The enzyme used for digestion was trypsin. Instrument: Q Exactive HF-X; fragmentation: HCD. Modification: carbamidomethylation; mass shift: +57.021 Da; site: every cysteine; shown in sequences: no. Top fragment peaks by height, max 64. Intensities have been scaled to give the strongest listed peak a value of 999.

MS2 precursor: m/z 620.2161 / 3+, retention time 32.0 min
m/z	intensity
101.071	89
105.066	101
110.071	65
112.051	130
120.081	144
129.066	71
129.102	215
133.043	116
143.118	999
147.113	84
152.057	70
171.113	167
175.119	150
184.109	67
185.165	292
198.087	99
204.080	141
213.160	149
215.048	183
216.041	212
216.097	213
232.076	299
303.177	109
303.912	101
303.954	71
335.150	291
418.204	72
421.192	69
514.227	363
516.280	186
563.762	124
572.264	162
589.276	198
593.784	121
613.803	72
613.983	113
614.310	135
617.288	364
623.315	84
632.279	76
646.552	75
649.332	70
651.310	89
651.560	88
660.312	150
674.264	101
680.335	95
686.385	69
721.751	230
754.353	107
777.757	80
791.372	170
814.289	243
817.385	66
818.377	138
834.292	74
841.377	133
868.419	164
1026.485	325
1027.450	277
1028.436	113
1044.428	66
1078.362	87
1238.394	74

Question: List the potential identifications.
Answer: ACGQGFCDECSHDCR (very strong)

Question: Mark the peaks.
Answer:
175.12  y1
335.15  y2
674.26  y5
834.29  y6
1078.36  y8
1238.39  y9
721.75  y11++
814.29  y13++
232.08  b2
204.08  a2
101.07  immonium Q
110.07  immonium H
120.08  immonium F
133.04  immonium C(cam)